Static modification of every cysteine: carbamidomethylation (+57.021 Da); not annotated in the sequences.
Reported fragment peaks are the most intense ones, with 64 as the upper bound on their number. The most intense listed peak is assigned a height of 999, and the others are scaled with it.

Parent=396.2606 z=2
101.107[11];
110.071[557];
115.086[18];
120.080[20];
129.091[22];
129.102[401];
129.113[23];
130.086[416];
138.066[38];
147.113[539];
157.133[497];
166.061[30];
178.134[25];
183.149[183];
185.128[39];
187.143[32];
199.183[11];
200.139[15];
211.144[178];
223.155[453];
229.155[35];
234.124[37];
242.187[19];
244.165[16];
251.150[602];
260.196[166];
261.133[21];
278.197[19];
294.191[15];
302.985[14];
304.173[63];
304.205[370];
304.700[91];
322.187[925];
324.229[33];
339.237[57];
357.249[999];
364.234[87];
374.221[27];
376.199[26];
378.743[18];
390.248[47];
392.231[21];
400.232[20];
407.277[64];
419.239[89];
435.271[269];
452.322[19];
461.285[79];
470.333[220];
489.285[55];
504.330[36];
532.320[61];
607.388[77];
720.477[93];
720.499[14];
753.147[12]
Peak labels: 147.113: y1 +K; 244.165: y2 +P; 357.249: y3 +L; 470.333: y4 +L; 607.388: y5 +H; 720.477: y6 +L; 185.128: b2 +AL; 322.187: b3 +H; 435.271: b4 +L; 129.102: y1-H2O; 130.086: y1-NH3; 339.237: y3-H2O; 452.322: y4-H2O; 304.173: b3-H2O; 157.133: a2; 294.191: a3; 407.277: a4; 183.149: int. LP-CO; 211.144: int. LP; 223.155: int. LH-CO; 251.150: int. LH; 324.229: int. LLP; 364.234: int. LHL; 461.285: int. HLLP; 101.107: imm(K); 110.071: imm(H)
Proposed sequence: ALHLLPK (confident, 99%)
Chemical formula: C38H66N10O8; Calculated mass: 790.5065 Da; Precursor mass error: +0.2 ppm; Cleavages seen: 6 of 6; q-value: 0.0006; Observed mass: 790.507 Da; Order taken from the database: none

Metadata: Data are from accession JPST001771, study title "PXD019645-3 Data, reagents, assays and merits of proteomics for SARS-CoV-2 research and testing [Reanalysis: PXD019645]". Experimental condition: material: cells. Protease used: trypsin. Measured on Orbitrap Fusion Lumos.